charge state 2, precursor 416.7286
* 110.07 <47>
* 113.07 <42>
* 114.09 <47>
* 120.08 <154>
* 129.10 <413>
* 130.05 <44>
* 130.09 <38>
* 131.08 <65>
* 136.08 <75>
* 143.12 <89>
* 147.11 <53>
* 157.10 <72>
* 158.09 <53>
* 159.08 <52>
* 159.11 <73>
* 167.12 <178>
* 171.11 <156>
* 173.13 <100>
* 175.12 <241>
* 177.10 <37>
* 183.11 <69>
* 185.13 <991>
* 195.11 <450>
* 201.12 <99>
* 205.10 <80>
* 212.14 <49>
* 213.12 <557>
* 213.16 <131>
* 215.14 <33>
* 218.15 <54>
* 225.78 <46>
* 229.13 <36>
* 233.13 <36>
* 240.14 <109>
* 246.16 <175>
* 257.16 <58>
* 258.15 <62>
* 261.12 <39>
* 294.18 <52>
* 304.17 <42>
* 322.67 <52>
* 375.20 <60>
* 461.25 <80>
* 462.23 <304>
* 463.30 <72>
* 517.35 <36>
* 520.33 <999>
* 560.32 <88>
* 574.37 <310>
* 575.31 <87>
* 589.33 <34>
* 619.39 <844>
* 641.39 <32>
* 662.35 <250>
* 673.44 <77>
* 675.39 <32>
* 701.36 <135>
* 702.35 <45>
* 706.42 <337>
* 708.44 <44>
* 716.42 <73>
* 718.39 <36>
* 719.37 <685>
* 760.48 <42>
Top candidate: LGSLSEAR (likely, 65%); IGSLSEAR (long shot, 30%)
Identified fragments (first sequence): 143.12 [a2], 158.09 [y1-NH3], 171.11 [b2], 175.12 [y1], 229.13 [y2-NH3], 240.14 [b3-H2O], 246.16 [y2], 258.15 [b3], 322.67 [y6-H2O++], 375.20 [y3], 462.23 [y4], 575.31 [y5], 662.35 [y6], 701.36 [y7-H2O], 719.37 [y7]

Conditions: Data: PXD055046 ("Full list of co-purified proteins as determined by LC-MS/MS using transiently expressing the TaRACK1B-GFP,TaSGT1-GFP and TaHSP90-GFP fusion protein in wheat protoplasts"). Sample origin: Triticum aestivum. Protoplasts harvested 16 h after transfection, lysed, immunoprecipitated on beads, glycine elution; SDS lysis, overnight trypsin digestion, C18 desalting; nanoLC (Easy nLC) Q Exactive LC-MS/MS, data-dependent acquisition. Recorded for this sample: material: protoplasts; genotype: transient expression of TaSGT1-GFP; treatment: bait TaSGT1-GFP; time: 16 h after transfection; extract: immunoprecipitation eluate. Proteolysis: trypsin. The fragments were produced by HCD.